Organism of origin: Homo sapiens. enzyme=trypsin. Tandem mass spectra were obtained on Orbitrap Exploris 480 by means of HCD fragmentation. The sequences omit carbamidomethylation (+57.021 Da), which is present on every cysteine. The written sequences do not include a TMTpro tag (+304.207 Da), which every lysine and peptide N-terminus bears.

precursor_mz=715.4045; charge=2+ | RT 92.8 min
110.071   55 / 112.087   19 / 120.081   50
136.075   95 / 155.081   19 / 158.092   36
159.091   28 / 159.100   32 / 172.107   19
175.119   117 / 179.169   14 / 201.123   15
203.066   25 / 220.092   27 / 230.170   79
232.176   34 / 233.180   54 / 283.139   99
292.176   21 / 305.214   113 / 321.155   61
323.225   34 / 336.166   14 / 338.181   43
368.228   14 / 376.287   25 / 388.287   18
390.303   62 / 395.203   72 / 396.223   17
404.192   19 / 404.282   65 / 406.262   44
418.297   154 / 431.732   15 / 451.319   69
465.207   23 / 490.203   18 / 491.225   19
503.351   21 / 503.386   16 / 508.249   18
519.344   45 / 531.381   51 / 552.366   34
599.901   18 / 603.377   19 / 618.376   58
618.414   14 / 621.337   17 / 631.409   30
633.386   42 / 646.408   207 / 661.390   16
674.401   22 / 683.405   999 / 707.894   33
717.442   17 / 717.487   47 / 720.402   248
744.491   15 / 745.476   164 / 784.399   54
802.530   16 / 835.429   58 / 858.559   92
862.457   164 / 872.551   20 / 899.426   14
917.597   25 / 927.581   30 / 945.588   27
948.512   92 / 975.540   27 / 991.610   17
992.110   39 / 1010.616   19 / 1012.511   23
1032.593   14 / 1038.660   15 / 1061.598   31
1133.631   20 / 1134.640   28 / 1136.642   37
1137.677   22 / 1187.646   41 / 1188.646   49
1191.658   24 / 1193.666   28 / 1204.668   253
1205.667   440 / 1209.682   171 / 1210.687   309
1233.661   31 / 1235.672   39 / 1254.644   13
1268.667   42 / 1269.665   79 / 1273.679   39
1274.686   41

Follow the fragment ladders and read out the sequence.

Precursor neutral mass is 1428.794 Da (m/z 715.4045, charge state 2+).

Start at 19.018 (water plus a proton) and follow the y series from the C-terminus:
y1 175.119: +156.101 = R
y2 338.181: +163.062 = Y
y? 784.399: +446.218 = an open gap
y? 899.426: +115.027 = D
y? 1012.511: +113.085 = L/I
Delta mass, final y ion to intact peptide (MH+): 417.29 = L/I with the terminal +304.21

b ions in order from the N-terminus, measured from a proton (1.007):
b1 418.297: +417.290 = L/I with the terminal +304.21
b2 531.381: +113.084 = L/I
b3 646.408: +115.027 = D
b4 745.476: +99.068 = V
b5 858.559: +113.083 = L/I
b6 945.588: +87.029 = S
From the final b ion to the full peptide (MH+, water subtracted): 466.20 = an open gap

The complement of y 338.181 lies 147.04 from b 945.588: M(+15.99)

The matched sequence, LIDVISM[Oxidation]YR, has a theoretical mass of 1428.797 Da. The ladders do not distinguish L from I.

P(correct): 99%
Fragment annotation: 112.087 (imm. R-NH3), 136.075 (imm. Y), 158.092 (y1-NH3), 175.119 (y1), 305.214 (cleaved tag), 321.155 (y2-NH3), 338.181 (y2), 390.303 (a1), 418.297 (b1), 503.386 (a2), 508.249 (y4-CH4SO), 531.381 (b2), 618.414 (a3), 621.337 (y5-CH4SO), 646.408 (b3), 683.405 (p-CH4SO++), 720.402 (y6-CH4SO), 745.476 (b4), 784.399 (y6), 835.429 (y7-CH4SO), 858.559 (b5), 899.426 (y7), 917.597 (a6), 927.581 (b6-H2O), 945.588 (b6), 948.512 (y8-CH4SO), 1012.511 (y8)